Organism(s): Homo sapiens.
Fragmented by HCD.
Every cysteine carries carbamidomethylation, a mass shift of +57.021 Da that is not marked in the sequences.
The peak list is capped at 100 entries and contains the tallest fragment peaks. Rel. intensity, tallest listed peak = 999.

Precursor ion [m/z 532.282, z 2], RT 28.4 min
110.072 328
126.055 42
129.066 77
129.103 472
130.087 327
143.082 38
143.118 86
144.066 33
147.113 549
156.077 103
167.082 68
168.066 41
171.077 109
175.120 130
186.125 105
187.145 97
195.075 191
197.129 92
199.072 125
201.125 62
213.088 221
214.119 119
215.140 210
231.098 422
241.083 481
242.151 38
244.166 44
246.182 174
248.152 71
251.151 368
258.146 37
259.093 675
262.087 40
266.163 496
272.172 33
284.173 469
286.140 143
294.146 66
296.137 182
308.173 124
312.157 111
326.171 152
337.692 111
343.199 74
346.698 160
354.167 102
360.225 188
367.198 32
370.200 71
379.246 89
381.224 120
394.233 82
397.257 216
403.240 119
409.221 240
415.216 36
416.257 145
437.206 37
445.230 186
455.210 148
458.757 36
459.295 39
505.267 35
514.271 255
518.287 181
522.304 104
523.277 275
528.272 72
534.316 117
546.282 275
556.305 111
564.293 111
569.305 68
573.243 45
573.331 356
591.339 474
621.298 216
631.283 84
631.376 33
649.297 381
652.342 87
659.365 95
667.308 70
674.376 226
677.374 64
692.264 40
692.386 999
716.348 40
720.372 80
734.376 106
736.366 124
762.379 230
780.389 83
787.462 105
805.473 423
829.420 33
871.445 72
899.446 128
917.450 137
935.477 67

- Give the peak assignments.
  692.386 (y6); 259.093 (b2); 147.113 (y1); 266.163 (y2-H2O); 241.083 (b2-H2O); 591.339 (y5); 129.103 (y1-H2O); 284.173 (y2); 805.473 (y7); 231.098 (a2); 649.297 (b6-H2O); 251.151 (internal-HL); 110.072 (H immonium); 130.087 (y1-NH3); 523.277 (prec-H2O++); 409.221 (internal-ITGH); 762.379 (b7-H2O); 674.376 (y6-H2O); 397.257 (y3); 215.140 (internal-IT); 445.230 (internal-GHLH); 296.137 (internal-TGH); 346.698 (y6++); 917.450 (b8); 899.446 (b8-H2O); 308.173 (internal-GHL); 403.240 (y7++); 534.316 (y4); 337.692 (y6-H2O++); 787.462 (y7-H2O); 354.167 (b3-H2O); 187.145 (internal-IT-CO); 197.129 (internal-IT-H2O); 379.246 (y3-H2O); 780.389 (b7); 394.233 (y7-H2O++); 667.308 (b6); 458.757 (y8-H2O++)

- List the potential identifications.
  EEITGHLHK
How sure: 0.99